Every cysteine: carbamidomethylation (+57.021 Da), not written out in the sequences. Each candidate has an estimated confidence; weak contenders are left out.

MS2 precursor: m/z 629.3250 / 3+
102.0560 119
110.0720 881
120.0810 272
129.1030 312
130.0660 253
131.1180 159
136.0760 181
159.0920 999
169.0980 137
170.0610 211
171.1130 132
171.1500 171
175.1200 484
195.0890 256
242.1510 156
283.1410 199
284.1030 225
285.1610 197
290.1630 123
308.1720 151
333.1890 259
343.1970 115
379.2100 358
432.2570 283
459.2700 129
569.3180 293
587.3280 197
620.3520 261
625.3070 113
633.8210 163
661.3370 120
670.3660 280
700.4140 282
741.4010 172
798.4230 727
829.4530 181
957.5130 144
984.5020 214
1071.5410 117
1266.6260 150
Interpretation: IQHGLAPANWGATHVTGR
Posterior probability: 90%
Elemental formula: C83H128N28O23
Intensity explained: 69%
Cleavages seen: 11 of 17
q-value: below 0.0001
Protein match: Altered inheritance of mitochondria protein 24, mitochondrial (NCU05027, Q7RX61)
Taxon: Neurospora crassa
Ions assigned: y1 +R at 175.12, y3 +TG at 333.19, y4 +V at 432.26, y5 +H at 569.32, y5++ at 285.16, y6 +T at 670.37, y7 +A at 741.40, y8 +G at 798.42, y9 +W at 984.50, y12 +PAN at 1266.63, y12++ at 633.82, b2 +IQ at 242.15, b3 +H at 379.21, b6 +GLA at 620.35, y12-NH3++ at 625.31, b10-NH3 at 1071.54, internal-AP at 169.10, internal-GL at 171.11, internal-HG at 195.09, internal-PAN at 283.14, internal-HGL at 308.17, immonium H at 110.07, immonium W at 159.09

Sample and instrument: In terms of species, the sample is from Neurospora crassa. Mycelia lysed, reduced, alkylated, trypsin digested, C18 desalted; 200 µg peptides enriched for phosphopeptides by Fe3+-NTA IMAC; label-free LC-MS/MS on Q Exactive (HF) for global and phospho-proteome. Digested with trypsin.